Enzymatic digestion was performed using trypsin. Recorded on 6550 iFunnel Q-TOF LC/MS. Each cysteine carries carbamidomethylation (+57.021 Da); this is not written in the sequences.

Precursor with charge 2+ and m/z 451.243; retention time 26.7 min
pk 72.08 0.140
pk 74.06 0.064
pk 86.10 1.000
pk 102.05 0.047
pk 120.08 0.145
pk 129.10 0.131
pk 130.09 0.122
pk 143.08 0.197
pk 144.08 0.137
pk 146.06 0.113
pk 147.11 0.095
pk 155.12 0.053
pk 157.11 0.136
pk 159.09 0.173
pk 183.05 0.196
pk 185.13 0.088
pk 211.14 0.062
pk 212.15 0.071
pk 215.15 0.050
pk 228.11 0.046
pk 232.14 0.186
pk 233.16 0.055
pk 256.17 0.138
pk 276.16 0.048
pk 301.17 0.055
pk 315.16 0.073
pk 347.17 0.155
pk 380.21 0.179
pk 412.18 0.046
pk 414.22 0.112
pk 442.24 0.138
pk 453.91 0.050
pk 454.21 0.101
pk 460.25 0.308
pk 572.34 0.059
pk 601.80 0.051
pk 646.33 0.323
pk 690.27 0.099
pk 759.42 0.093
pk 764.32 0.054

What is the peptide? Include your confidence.
AALWLDGR (firm, 99%)

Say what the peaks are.
86.10: immonium L/I
646.33: y5
460.25: y4
143.08: b2
232.14: y2
380.21: y6^2
347.17: y3
442.24: b4
256.17: b3
759.42: y6
185.13: internal AL
315.16: y5-17^2

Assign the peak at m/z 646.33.
The ion at m/z 646.33 is y5, corresponding to the last 5 residues (WLDGR), charge 1+.